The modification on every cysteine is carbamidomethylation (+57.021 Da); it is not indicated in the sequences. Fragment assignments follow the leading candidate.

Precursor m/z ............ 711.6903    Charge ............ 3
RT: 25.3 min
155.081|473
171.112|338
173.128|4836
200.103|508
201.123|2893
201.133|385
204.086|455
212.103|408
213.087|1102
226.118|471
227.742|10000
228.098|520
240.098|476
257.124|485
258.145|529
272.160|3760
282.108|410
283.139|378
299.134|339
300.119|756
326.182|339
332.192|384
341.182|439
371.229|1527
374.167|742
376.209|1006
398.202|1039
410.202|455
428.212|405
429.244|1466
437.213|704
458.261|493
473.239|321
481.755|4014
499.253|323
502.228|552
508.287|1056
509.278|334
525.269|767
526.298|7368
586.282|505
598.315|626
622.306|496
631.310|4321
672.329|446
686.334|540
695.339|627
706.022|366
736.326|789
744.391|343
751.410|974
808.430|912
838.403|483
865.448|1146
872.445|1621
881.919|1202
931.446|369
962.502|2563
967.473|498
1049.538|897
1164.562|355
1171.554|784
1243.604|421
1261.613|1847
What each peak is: 332.192: y3 +GQK | 429.244: y4 +P | 526.298: y5 +P | 751.410: y7 +PQ | 376.209: y7++ | 808.430: y8 +G | 865.448: y9 +G | 962.502: y10 +P | 481.755: y10++ | 1049.538: y11 +S | 525.269: y11++ | 1164.562: y12 +D | 1261.613: y13 +P | 631.310: y13++ | 695.339: y14++ +Q | 838.403: y17++ +SAQ | 881.919: y18++ +S | 931.446: y19++ +V | 201.123: b2 +SL | 272.160: b3 +A | 371.229: b4 +V | 458.261: b5 +S | 744.391: b8 +SAQ | 872.445: b9 +Q | 1171.554: b12 +PDS | 258.145: y2-NH3 | 473.239: y10-NH3++ | 1243.604: y13-H2O | 622.306: y13-H2O++ | 686.334: y14-H2O++ | 598.315: b7-H2O | 173.128: a2 | 155.081: internal PG | 171.112: internal AV | 200.103: internal AQ | 212.103: internal PGG | 213.087: internal PD | 226.118: internal QP | 257.124: internal QQ | 282.108: internal PDS-H2O | 283.139: internal GPQ | 299.134: internal SPGG | 300.119: internal PDS | 374.167: internal SSAQ | 437.213: internal PGGPQ
ID: SLAVSSAQQPDSPGGPQPPGQK [near certain]
Mods: none
Elemental formula: C90H145N27O33
Calculated monoisotopic mass: 2132.0498 Da
Error: -0.3 ppm
Matched intensity: 75%
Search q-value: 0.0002
Neutral mass: 2132.049 Da
Order taken from the database: S1-L2, S6-Q8, P16-Q17, G20-K22

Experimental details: Digestion was done with trypsin. Tandem mass spectra were obtained by HCD.